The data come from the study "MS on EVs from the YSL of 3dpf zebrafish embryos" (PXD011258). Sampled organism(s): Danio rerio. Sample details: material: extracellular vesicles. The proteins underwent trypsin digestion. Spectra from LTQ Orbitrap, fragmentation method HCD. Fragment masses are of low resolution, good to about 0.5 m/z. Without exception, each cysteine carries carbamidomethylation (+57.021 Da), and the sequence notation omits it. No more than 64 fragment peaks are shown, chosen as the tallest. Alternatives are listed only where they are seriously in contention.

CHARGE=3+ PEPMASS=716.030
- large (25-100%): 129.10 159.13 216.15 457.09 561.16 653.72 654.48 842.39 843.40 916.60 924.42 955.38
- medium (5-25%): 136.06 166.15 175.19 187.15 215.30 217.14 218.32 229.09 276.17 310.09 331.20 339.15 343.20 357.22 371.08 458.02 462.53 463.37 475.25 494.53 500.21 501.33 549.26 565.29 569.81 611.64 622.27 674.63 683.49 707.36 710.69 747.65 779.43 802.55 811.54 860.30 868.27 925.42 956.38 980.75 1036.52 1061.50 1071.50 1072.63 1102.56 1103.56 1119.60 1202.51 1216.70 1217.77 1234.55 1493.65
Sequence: SVKPLQMQYFPHEGTIDR (prob. 99%)
Calculated mass: 2145.0677 Da | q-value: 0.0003 | Protein: Sodium/potassium-transporting ATPase subunit beta (atp1b3a, Q8QHI1) | Precursor neutral mass: 2145.068 Da
Labelled peaks: 175.19 (y1), 561.16 (y5), 924.42 (y8), 1071.50 (y9), 1234.55 (y10), 1493.65 (y12), 747.65 (y12²⁺), 811.54 (y13²⁺), 868.27 (y14²⁺), 916.60 (y15²⁺), 980.75 (y16²⁺), 187.15 (b2), 457.09 (b8²⁺), 802.55 (y13-H2O²⁺), 159.13 (a2), 611.64 (y15³⁺ or b10²⁺), 136.06 (Y immonium), 925.42 (y8+i), 1072.63 (y9+i)